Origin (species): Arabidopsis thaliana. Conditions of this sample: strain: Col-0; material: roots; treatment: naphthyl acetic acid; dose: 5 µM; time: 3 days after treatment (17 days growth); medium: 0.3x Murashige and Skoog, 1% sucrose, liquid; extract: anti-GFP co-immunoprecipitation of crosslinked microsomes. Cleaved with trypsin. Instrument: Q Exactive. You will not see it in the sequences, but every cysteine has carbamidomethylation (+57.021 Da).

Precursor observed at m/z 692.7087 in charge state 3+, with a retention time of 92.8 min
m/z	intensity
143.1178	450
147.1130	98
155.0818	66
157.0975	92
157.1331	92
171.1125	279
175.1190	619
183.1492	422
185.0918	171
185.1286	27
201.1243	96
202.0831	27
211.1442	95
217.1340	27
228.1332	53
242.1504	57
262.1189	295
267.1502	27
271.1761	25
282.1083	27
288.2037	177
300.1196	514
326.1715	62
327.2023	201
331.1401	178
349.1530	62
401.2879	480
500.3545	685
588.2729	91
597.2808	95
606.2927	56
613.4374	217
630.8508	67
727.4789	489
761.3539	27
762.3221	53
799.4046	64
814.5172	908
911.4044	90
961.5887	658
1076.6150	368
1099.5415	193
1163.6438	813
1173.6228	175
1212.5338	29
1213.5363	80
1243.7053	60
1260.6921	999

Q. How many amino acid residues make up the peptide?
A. Its length is 19 residues.

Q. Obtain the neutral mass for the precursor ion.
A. The calculation (m/z − 1.00728) × 3 returns 2075.104 Da.

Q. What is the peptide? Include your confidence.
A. FNSLSGPIPSDFSNLVLLR
Probability: 0.99

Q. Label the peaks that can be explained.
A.
internal GP 155.08
internal PS-CO 157.10
y1 175.12
internal PI-CO 183.15
internal PS 185.09
internal SL 201.12
internal NS 202.08
internal PI 211.14
internal NL 228.13
b2 262.12
y2-NH3 271.18
internal PSD-H2O 282.11
y2 288.20
internal PSD 300.12
internal NLV 327.20
b3-H2O 331.14
b3 349.15
y3 401.29
y4 500.35
b6-H2O 588.27
b6 606.29
y5 613.44
y11^2 630.85
y6 727.48
b8-NH3 799.40
y7 814.52
y8 961.59
y9 1076.62
y10 1163.64
y11 1260.69

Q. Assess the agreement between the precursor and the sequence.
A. Expected m/z 692.7090; deviation -0.4 ppm.

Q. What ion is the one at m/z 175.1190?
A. m/z 175.1190 is labelled y1, which refers to the last residue (R), charge 1+.